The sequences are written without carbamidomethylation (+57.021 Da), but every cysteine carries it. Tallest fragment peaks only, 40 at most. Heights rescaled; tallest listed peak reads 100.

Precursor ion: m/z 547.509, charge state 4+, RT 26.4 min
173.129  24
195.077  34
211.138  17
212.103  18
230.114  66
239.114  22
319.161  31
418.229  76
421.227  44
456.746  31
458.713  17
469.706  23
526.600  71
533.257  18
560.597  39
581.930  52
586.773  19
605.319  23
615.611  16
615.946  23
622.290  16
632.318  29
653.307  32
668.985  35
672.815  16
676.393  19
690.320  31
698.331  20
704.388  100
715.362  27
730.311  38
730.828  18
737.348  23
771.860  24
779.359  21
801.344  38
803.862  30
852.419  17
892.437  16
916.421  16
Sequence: TQLTHFDTAGQAHM[Oxidation]VDVGDK
Certainty: 99%
Competing matches: none
Molecular formula: C92H143N27O33S | Calculated mass: 2186.0062 Da | Matched intensity: 43% | Cleavages seen: 12 of 19 | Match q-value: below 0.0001 | Organism: Cupriavidus necator | Neutral mass: 2186.007 Da
Annotated peaks:
173.129  24 <unassigned>
195.077  34 <unassigned>
211.138  17 <unassigned>
212.103  18 <b2-H2O>
230.114  66 <b2>
239.114  22 <unassigned>
319.161  31 <y3>
418.229  76 <y4>
421.227  44 <unassigned>
456.746  31 <unassigned>
458.713  17 <y8(2+)>
469.706  23 <unassigned>
526.600  71 <unassigned>
533.257  18 <y5>
560.597  39 <unassigned>
581.930  52 <y16(3+)>
586.773  19 <y11(2+)>
605.319  23 <unassigned>
615.611  16 <y17(3+)>
615.946  23 <y17(3+)+i>
622.290  16 <y12(2+)>
632.318  29 <unassigned>
653.307  32 <y18(3+)>
668.985  35 <unassigned>
672.815  16 <y13(2+)>
676.393  19 <unassigned>
690.320  31 <unassigned>
698.331  20 <unassigned>
704.388  100 <unassigned>
715.362  27 <y7-CH4SO>
730.311  38 <unassigned>
730.828  18 <unassigned>
737.348  23 <unassigned>
771.860  24 <y15-CH4SO(2+)>
779.359  21 <y7>
801.344  38 <unassigned>
803.862  30 <y15(2+)>
852.419  17 <y8-CH4SO>
892.437  16 <unassigned>
916.421  16 <y8>
Looks chimeric with: RWYVVHAYSGM[Oxidation]EK, charge 3, m/z 547.93; its peaks: 605.319 (b4); 704.388 (b5); 730.311 (y6); 801.344 (y7)

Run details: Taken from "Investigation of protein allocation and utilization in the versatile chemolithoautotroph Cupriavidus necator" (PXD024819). In terms of species, the sample is from Cupriavidus necator H16. Sample conditions: strain: H16 (DSM 428); genome: GCA_000009285.2; material: whole cells; setting: chemostat steady state; medium: minimal medium, ammonium limitation (fructose carbon source); dilution rate: 0.20 per hour. The digest was prepared with trypsin. Instrument used: Q Exactive HF. Fragmentation used: HCD.